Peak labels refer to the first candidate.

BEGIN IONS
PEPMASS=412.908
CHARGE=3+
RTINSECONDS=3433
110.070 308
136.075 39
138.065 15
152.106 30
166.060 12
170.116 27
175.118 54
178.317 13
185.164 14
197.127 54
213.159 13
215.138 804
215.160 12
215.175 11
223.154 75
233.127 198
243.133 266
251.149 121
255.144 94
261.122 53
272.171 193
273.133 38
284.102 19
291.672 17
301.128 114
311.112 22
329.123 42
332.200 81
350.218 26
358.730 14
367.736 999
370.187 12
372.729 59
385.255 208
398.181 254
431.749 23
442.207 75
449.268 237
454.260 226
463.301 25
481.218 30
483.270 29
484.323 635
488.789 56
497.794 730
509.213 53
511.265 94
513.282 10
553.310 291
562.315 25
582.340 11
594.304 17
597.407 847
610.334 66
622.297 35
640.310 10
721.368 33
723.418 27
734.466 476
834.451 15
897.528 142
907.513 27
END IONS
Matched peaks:
175.12	y1 +R
272.17	y2 +P
385.26	y3 +I
484.32	y4 +V
597.41	y5 +L
734.47	y6 +H
367.74	y6 2+
897.53	y7 +Y
449.27	y7 2+
497.79	y8 2+ +P
332.20	y8 3+
562.32	y9 2+ +E
243.13	b2 +LE
640.31	b5 +PYH
483.27	b8 2+ +LVI
255.14	y2-NH3
553.31	y9-H2O 2+
622.30	b5-H2O
834.45	b7-H2O
215.14	a2
185.16	int. LV-CO
213.16	int. LV
223.15	int. HL-CO
233.13	int. PY-CO
251.15	int. HL
261.12	int. PY
273.13	int. YH-CO
301.13	int. YH
350.22	int. HLV
398.18	int. PYH
463.30	int. HLVI
511.27	int. PYHL
513.28	int. YHLV
610.33	int. PYHLV
723.42	int. PYHLVI
110.07	imm. H
136.08	imm. Y
Sequences that fit:
#1 LEPYHLVIPR, very strong
Intensity explained: 89%
Bonds covered: 9 of 9

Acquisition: The study's record names Yarrowia lipolytica and Rhodotorula toruloides. Sample conditions: strain: IFO0880; material: cells; method: label-free data-dependent acquisition, Orbitrap Fusion Lumos. The enzyme used for digestion was trypsin. The fragments were produced by HCD.